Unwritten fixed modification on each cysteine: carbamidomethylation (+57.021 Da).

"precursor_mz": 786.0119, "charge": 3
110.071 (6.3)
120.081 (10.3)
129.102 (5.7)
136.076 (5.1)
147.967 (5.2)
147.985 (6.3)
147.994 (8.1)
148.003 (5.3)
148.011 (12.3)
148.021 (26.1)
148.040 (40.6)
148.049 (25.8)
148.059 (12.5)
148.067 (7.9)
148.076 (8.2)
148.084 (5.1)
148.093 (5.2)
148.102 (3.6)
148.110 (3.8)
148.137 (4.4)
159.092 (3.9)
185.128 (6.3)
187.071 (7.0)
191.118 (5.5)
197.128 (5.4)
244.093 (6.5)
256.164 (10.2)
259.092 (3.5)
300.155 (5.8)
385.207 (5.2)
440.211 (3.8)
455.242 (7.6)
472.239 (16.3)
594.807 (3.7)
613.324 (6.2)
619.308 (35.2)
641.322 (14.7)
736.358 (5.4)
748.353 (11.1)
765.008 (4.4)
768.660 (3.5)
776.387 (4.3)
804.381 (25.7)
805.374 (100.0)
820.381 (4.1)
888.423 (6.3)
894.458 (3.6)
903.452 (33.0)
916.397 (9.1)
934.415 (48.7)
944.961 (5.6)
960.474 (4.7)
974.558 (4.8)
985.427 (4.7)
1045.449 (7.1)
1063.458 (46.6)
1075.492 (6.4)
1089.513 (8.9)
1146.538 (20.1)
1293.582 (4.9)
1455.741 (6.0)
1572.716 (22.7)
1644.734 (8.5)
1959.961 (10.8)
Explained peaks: y7 at 805.374; y8 at 934.415; y9 at 1063.458; y5 at 619.308; b7 at 903.452; b6 at 804.381; b10 at 1146.538; y4 at 472.239; b5 at 641.322; y6 at 748.353; F immonium at 120.081; y2 at 256.164; y8-H2O at 916.397; b9 at 1089.513; b4 at 455.242; y9-H2O at 1045.449; internal GE at 187.071; internal GEG at 244.093; H immonium at 110.071; y1 at 185.128; a5 at 613.324; a2 at 191.118; y3 at 385.207; Y immonium at 136.076; b11 at 1293.582; b8 at 960.474; a6 at 776.387; W immonium at 159.092; internal EE at 259.092
Call: AFVHWYVGEGM[Oxidation]EEGEFSEAR[Label:13C(6)15N(4)] (prob. 0.99)
PTMs: oxidation on M11 and a heavy SILAC label on R20; Elemental formula: C99[13C]6H144N22[15N]4O34S; Measured neutral mass: 2355.014 Da; Residues whose order the peaks leave open: A1-H4

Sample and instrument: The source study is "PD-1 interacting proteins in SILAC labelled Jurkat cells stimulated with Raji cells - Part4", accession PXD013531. Organism(s): Homo sapiens. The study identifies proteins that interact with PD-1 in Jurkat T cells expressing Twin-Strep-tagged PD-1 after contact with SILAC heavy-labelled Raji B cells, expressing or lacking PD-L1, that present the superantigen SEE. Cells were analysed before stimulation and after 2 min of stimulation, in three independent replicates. Recorded for this sample: strain: Jurkat T cells with heavy-labelled Raji B cells; material: PD-1-OST affinity-purified complexes from cell lysate; extract: Strep-Tactin affinity purification. Protein cleavage by trypsin. Measured on Orbitrap Fusion Lumos. Where isotope peaks gave a fragment's charge, it was converted to its singly charged m/z.